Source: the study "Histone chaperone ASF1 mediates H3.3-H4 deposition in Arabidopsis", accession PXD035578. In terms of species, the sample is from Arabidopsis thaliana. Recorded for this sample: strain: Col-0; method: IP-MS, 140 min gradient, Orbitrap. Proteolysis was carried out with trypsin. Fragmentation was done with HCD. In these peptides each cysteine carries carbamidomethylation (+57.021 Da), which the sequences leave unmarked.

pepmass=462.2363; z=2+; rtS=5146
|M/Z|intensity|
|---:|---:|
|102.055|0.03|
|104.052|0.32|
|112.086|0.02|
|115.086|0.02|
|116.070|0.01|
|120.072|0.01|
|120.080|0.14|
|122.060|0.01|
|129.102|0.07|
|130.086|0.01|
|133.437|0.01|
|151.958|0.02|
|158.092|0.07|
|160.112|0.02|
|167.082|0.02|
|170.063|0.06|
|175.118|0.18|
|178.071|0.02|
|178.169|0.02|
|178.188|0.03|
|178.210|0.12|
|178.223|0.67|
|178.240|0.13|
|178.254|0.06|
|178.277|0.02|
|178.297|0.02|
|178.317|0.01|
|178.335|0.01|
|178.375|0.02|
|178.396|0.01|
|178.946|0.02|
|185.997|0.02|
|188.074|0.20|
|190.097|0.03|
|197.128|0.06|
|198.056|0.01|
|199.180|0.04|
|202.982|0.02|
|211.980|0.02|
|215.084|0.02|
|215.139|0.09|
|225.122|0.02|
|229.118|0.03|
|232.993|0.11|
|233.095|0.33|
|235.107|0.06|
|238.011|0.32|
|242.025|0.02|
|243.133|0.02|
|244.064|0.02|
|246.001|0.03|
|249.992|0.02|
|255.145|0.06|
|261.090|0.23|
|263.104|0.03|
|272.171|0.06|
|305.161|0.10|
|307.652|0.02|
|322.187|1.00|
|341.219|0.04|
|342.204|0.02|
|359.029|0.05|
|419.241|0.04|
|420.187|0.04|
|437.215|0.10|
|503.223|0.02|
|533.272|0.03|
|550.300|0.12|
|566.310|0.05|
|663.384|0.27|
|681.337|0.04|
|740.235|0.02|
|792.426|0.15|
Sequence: MEILDFR (99%)
Chemical formula: C41H66N10O12S
Mass error: -0.2 ppm
Intensity explained: 55%
Bonds covered: 6 of 6
Neutral mass: 922.458 Da
Labelled peaks: {"y2": 322.187, "a2": 233.095, "M immonium": 104.052, "y5": 663.384, "b2": 261.090, "y1": 175.118, "y6": 792.426, "F immonium": 120.080, "y4": 550.300, "y3": 437.215, "y2-NH3": 305.161, "EI-CO internal": 215.139, "y1-NH3": 158.092, "DF-CO internal": 235.107, "y3-NH3": 420.187, "y4-NH3": 533.272, "DF internal": 263.104, "E immonium": 102.055, "LD internal": 229.118, "ILD internal": 342.204, "EI internal": 243.133, "R-NH3 immonium": 112.086, "EI-H2O internal": 225.122}